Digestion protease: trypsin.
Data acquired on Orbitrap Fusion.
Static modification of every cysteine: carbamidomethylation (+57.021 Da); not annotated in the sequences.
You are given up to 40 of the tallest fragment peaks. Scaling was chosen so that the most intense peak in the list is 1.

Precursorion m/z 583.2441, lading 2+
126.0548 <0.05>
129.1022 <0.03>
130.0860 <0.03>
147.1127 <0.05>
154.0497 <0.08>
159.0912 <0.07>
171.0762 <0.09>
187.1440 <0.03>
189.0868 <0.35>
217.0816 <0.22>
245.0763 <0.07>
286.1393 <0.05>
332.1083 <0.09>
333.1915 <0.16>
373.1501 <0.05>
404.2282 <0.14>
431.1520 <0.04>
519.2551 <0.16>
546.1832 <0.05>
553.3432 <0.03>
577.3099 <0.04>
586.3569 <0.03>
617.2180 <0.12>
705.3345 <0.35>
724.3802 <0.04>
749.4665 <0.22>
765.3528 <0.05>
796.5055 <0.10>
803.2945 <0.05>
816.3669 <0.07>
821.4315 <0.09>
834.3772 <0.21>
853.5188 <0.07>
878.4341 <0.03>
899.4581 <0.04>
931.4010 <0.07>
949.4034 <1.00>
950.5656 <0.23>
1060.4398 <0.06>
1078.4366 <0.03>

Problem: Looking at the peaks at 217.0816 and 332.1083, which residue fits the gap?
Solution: The peaks are 115.0267 apart, matching aspartate (D) with residue mass 115.0269.

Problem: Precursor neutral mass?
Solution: The m/z less the proton mass (1.00728), all multiplied by 2, is 1164.474 Da.

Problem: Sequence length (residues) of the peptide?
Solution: 9 residues.

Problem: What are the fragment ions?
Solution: y1 +K 147.11, y2 +W 333.19, y3 +A 404.23, y4 +D 519.26, y5 +W 705.33, y6 +E 834.38, y7 +D 949.40, y8 +E 1078.44, b2 +SE 217.08, b3 +D 332.11, y1-H2O 129.10, y1-NH3 130.09, y6-H2O 816.37, y7-H2O 931.40, y8-H2O 1060.44, a2 189.09, internal-ED 245.08, internal-WDA 373.15, internal-DEW 431.15, internal-DEWD 546.18, W immonium 159.09

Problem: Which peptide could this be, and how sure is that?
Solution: SEDEWDAWK
Est. probability: 99%

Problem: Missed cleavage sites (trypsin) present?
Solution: No, none.

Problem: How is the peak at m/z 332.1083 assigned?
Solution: The ion at m/z 332.1083 is b3, corresponding to the first 3 residues (SED), charge 1+.

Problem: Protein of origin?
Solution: Enolase (eno, A0A2X0U5Q7), residues 308 to 316.

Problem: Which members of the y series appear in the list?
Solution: y1, y2, y3, y4, y5, y6, y7 and y8.